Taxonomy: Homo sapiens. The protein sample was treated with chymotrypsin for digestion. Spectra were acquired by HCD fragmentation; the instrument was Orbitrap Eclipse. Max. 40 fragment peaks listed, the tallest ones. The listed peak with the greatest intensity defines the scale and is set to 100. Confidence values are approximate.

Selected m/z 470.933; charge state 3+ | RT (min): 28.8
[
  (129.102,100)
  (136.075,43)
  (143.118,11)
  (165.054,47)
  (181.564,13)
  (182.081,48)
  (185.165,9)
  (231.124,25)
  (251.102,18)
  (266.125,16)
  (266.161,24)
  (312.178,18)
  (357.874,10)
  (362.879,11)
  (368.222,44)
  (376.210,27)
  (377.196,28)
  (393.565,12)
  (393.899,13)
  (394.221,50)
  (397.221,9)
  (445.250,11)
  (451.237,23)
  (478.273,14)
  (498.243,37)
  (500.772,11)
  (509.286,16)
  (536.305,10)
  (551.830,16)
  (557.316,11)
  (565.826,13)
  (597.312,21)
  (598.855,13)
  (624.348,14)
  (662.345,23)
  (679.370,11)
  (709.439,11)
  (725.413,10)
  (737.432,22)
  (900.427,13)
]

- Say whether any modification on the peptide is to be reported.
  Negative.

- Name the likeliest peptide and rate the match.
  KHQPGGGKVQIVY
Reliability: confident, 99%

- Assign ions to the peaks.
  182.081 y1 | 266.161 b2 | 394.221 b3 | 662.345 b7 | 445.250 b9++ | 509.286 b10++ | 565.826 b11++ | 376.210 b3-H2O | 377.196 b3-NH3 | 500.772 b10-NH3++ | 557.316 b11-NH3++ | 397.221 int(PGGGK) | 136.075 imm Y

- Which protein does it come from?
  Isoform Fetal-tau of Microtubule-associated protein tau (MAPT, P10636-2), residues 209 to 221 (other genes whose proteins hold it: 3).

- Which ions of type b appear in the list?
  b2, b3, b7, b9, b10 and b11.